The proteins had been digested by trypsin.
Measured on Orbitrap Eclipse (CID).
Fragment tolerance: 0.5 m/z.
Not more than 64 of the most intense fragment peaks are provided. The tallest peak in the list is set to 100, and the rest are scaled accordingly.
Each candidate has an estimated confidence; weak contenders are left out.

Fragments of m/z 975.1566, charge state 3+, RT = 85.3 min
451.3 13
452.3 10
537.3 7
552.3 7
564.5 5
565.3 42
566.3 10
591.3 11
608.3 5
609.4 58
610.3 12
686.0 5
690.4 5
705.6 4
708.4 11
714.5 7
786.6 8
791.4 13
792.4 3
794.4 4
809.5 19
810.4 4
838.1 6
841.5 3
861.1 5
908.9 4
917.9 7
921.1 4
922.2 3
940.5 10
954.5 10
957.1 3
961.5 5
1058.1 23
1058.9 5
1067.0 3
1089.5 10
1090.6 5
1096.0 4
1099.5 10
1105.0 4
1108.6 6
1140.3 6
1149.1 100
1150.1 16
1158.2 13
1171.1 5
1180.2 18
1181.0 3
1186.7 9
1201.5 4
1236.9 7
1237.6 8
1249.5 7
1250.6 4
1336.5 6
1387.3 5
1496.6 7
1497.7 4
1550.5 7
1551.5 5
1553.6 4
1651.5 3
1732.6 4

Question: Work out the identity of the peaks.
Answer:
451.3 → y1
552.3 → y2
609.4 → y3
708.4 → y4
809.5 → y5
686.0 → y9^2+
714.5 → y10^2+
794.4 → y11^2+
838.1 → y12^2+
917.9 → y13^2+
1067.0 → y16^2+
1180.2 → y18^2+
565.3 → b2
791.4 → b4
961.5 → b6
1089.5 → b7
1249.5 → b8
1336.5 → b9
1496.6 → b10
1553.6 → b11
1108.6 → b16^2+
1158.2 → b17^2+
1186.7 → b18^2+
591.3 → y3-18
690.4 → y4-18
954.5 → y6-18
908.9 → y13-18^2+
1171.1 → y18-18^2+
1099.5 → b16-18^2+
1149.1 → b17-18^2+
537.3 → a2
1058.1 → b15^2+ or y16-18^2+
566.3 → b2 isotope
610.3 → y3 isotope
810.4 → y5 isotope
1090.6 → b7 isotope
1250.6 → b8 isotope
1497.7 → b10 isotope

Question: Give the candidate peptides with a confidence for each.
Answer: (tmtpro)-FIPEGLQC(cam)SC(cam)GPDWYTVGTK(tmtpro) (99%)

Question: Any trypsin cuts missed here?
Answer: Missed cleavages: none.

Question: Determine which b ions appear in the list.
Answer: b2, b4, b6, b7, b8, b9, b10, b11, b16, b17 and b18.